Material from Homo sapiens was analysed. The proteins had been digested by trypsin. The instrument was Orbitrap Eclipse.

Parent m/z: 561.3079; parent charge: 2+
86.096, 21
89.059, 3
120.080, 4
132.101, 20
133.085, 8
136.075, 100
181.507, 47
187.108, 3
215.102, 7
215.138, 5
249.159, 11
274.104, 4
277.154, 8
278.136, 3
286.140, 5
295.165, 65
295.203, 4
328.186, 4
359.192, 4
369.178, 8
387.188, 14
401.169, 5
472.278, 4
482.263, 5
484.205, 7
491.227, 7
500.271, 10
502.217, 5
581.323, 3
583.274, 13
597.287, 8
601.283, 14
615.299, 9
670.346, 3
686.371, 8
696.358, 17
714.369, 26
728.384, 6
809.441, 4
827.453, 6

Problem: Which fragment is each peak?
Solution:
136.075  imm Y
295.165  y2
714.369  b7
86.096  imm L/I
132.101  y1
696.358  b7-H2O
387.188  IGDT internal
601.283  b6
583.274  b6-H2O
277.154  y2-H2O
686.371  a7
215.102  b2
827.453  b8
215.138  TI internal
286.140  DIG internal
401.169  DIGD internal
809.441  b8-H2O
328.186  b3
274.104  GDT internal
187.108  a2

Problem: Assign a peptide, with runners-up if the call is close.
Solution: VDIGDTIIYL
Reliability: 0.99

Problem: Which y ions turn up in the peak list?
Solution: y1 and y2.

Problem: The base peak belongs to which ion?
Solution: The ion observed at m/z 136.075 is imm Y. It represents the immonium ion of tyrosine.

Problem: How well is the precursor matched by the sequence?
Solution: The m/z should be 561.3081 in theory, so the error is -0.3 ppm.

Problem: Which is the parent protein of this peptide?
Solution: Leucine--tRNA ligase, cytoplasmic (LARS1, Q9P2J5), residues 1165 to 1174.